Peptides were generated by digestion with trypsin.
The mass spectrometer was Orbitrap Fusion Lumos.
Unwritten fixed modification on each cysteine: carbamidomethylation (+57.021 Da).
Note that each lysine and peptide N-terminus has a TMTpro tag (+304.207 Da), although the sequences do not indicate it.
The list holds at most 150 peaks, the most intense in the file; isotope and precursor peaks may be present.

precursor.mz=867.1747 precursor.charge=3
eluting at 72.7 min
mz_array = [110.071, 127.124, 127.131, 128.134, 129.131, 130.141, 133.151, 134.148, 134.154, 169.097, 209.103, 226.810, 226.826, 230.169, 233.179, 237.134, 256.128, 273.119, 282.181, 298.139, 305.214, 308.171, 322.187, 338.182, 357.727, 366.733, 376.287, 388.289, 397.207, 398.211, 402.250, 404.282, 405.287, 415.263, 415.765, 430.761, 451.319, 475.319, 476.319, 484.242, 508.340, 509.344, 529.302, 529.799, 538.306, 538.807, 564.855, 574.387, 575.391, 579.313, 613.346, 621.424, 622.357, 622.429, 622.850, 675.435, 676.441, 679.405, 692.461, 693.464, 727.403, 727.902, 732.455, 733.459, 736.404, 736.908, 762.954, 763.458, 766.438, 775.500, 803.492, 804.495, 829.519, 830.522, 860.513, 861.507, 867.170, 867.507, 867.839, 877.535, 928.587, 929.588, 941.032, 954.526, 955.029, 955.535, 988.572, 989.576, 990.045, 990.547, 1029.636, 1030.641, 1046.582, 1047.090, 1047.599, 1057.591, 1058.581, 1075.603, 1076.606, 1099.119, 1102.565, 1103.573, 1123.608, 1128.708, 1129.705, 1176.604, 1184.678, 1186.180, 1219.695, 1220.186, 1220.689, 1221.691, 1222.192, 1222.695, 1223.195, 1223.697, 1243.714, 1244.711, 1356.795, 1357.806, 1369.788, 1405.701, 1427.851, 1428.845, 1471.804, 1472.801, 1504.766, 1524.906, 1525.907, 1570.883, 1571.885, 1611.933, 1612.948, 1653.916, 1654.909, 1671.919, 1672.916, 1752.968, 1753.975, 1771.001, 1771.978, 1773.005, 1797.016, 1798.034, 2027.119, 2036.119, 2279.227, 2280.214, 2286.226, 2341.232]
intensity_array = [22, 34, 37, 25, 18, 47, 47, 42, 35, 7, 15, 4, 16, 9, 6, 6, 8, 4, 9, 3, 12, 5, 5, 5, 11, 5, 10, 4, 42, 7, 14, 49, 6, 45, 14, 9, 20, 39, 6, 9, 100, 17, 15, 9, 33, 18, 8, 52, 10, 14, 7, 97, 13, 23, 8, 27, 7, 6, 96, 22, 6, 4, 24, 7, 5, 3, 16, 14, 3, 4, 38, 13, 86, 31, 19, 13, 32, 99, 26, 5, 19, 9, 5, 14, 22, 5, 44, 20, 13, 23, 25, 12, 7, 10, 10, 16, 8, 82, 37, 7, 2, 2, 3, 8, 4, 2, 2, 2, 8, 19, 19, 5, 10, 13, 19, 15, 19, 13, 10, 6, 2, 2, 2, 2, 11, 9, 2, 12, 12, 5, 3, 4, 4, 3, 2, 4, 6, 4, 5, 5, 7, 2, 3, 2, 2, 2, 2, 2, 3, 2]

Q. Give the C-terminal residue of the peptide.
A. That is lysine (K).

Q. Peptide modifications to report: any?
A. No reportable modification.

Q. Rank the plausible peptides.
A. VAVTGAGQSPALDVTVHAIGK (confidence 99%)

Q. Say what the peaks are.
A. immonium H 110.071, reporter ion 127.124, reporter ion 127.131, reporter ion 128.134, reporter ion 129.131, reporter ion 130.141, reporter ion 133.151, reporter ion 134.148, reporter ion 134.154, int PA 169.097, int HA 209.103, int VH 237.134, int SPA 256.128, int GQS 273.119, int PAL 282.181, cleaved tag 305.214, int VHA 308.171, int HAI 322.187, int TVH 338.182, a1 376.287, int PALD 397.207, int PALD isotope 398.211, b1 404.282, b1 isotope 405.287, y5 2+ 415.263, y5 2+ isotope 415.765, y1 451.319, b2 475.319, b2 isotope 476.319, y2 508.340, y2 isotope 509.344, y8 2+ 564.855, b3 574.387, b3 isotope 575.391, y3 621.424, y3 isotope 622.429, b4 675.435, b4 isotope 676.441, y4 692.461, y4 isotope 693.464, b5 732.455, b5 isotope 733.459, y12 2+ 762.954, y12 2+ isotope 763.458, a6 775.500, b6 803.492, b6 isotope 804.495, y5 829.519, y5 isotope 830.522, b7 860.513, parent 3+ 867.170, y6 928.587, y6 isotope 929.588, b17 2+ 954.526, b17 2+ isotope 955.029, b17 2+ 2nd isotope 955.535, b8 988.572, b8 isotope 989.576, b18 2+ 990.045, b18 2+ isotope 990.547, y7 1029.636, y7 isotope 1030.641, b19 2+ 1046.582, b19 2+ isotope 1047.090, b19 2+ 2nd isotope 1047.599, b9-H2O 1057.591, b9-NH3 1058.581, b9 1075.603, b9 isotope 1076.606, y8 1128.708, y8 isotope 1129.705, y11 1427.851, y11 isotope 1428.845, b13 1471.804, b13 isotope 1472.801, y12 1524.906, y12 isotope 1525.907, b14 1570.883, b14 isotope 1571.885, y13 1611.933, y13 isotope 1612.948, b15-H2O 1653.916, b15-H2O isotope 1654.909, b15 1671.919, b15 isotope 1672.916, b16-H2O 1752.968, b16-NH3 1753.975, b16 1771.001, y15 1797.016, y15 isotope 1798.034

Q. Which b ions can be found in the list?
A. b1, b2, b3, b4, b5, b6, b7, b8, b9, b13, b14, b15, b16, b17, b18 and b19.

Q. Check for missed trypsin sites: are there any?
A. The peptide contains none.

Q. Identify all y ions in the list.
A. y1, y2, y3, y4, y5, y6, y7, y8, y11, y12, y13 and y15.